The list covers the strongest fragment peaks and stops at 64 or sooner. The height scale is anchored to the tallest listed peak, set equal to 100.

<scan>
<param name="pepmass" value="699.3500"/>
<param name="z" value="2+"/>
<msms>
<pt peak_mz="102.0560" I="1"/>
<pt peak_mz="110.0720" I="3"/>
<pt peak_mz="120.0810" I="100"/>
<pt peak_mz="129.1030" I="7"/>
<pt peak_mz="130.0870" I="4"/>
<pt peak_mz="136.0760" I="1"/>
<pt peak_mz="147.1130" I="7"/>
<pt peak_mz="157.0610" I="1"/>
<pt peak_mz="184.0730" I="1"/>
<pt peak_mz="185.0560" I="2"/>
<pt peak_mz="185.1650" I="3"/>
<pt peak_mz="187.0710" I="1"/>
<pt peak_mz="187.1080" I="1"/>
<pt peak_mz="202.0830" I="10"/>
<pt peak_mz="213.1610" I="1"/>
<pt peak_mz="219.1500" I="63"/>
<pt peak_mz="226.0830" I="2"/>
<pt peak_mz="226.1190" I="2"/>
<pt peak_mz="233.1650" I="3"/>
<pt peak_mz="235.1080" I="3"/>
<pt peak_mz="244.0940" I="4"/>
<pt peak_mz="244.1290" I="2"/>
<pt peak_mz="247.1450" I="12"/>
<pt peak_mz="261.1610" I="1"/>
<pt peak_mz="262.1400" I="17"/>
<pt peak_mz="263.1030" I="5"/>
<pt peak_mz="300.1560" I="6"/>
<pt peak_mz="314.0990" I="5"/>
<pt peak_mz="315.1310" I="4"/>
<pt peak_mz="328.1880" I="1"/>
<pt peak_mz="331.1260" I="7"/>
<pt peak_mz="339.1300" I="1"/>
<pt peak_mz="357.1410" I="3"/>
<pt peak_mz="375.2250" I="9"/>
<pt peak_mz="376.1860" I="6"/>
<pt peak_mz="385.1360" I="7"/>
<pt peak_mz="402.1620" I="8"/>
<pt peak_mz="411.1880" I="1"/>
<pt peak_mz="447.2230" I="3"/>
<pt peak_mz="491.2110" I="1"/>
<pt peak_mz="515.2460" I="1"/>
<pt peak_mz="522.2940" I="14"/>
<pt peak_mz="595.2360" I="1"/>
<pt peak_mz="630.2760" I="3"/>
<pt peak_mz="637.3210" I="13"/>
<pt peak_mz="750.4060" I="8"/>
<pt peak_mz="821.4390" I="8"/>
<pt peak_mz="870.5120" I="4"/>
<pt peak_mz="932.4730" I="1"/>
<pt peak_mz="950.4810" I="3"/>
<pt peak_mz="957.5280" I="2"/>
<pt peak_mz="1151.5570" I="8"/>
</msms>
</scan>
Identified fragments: 147.1130 = y1, 262.1400 = y2, 375.2250 = y3, 522.2940 = y4, 637.3210 = y5, 750.4060 = y6, 821.4390 = y7, 950.4810 = y8, 1151.5570 = y10, 247.1450 = b2, 129.1030 = y1-H2O, 130.0870 = y1-NH3, 244.1290 = y2-H2O, 932.4730 = y8-H2O, 219.1500 = a2, 184.0730 = int SN-H2O, 187.1080 = int VS, 202.0830 = int SN, 226.0830 = int NE-H2O, 233.1650 = int FL-CO, 235.1080 = int DF-CO, 244.0940 = int NE, 261.1610 = int FL, 263.1030 = int DF, 300.1560 = int AID, 315.1310 = int NEA, 331.1260 = int SNE, 376.1860 = int IDF, 402.1620 = int SNEA, 447.2230 = int AIDF, 491.2110 = int DFLD, 102.0560 = imm(E), 120.0810 = imm(F)
Best hit: FVSNEAIDFLDK [99%]
Molecular formula: C64H96N14O21; Share of listed intensity explained: 89%; From protein: Casein kinase II subunit alpha (cka, Q8TG13); Order not fixed by the main ion series: F1-V2, S3-N4

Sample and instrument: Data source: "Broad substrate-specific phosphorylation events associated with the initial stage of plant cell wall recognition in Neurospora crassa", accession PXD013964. The specimen is from Neurospora crassa. Experimental condition: strain: FGSC 2489; genotype: wild type; medium: Vogel's salts, pre-grown on 2% sucrose; treatment: cellobiose; dose: 0.5%; time: 2 minute. Proteins were subjected to digestion with trypsin. Spectrometer: Q Exactive.